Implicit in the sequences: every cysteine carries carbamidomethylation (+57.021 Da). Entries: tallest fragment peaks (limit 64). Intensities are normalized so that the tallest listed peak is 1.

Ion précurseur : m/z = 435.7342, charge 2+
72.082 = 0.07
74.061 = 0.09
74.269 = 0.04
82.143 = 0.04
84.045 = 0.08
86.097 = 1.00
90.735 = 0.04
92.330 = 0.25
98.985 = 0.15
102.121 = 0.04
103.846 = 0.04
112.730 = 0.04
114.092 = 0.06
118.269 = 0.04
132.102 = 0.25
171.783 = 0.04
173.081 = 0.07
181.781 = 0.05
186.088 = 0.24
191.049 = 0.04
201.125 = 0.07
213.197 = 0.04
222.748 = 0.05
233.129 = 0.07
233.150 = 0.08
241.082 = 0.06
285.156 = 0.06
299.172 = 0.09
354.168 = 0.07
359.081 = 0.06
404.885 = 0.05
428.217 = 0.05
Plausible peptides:
1) [-17.0265]-QELGQVTL, high, 99%
PTMs: cyclisation to pyroglutamate on the N-terminus
Theoretical neutral mass: 869.4494 Da
Bond coverage: 4 of 7
From protein: H-2 class II histocompatibility antigen gamma chain (Cd74, P04441)
Residues: 272-279
Taxon: Mus musculus
Measured neutral mass: 869.454 Da
Order not shown by the fragments: Q1-E2, G4-V6
Fragment matches:
72.082 = 0.07 = immonium V
74.061 = 0.09 = immonium T
74.269 = 0.04 = n/a
82.143 = 0.04 = n/a
84.045 = 0.08 = a1
86.097 = 1.00 = immonium L/I
90.735 = 0.04 = n/a
92.330 = 0.25 = n/a
98.985 = 0.15 = n/a
102.121 = 0.04 = n/a
103.846 = 0.04 = n/a
112.730 = 0.04 = n/a
114.092 = 0.06 = y1-H2O
118.269 = 0.04 = n/a
132.102 = 0.25 = y1
171.783 = 0.04 = n/a
173.081 = 0.07 = n/a
181.781 = 0.05 = n/a
186.088 = 0.24 = internal GQ
191.049 = 0.04 = n/a
201.125 = 0.07 = internal VT
213.197 = 0.04 = n/a
222.748 = 0.05 = n/a
233.129 = 0.07 = n/a
233.150 = 0.08 = y2
241.082 = 0.06 = b2
285.156 = 0.06 = internal GQV
299.172 = 0.09 = internal LGQ
354.168 = 0.07 = b3
359.081 = 0.06 = n/a
404.885 = 0.05 = n/a
428.217 = 0.05 = internal ELGQ

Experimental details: The sample under study is from Mus musculus. The sample: strain: A20; tumor type: B cell lymphoma; extract: membrane-enriched fraction. Digested with trypsin. The peptide ions were fragmented by HCD; the mass spectrometer was Q Exactive.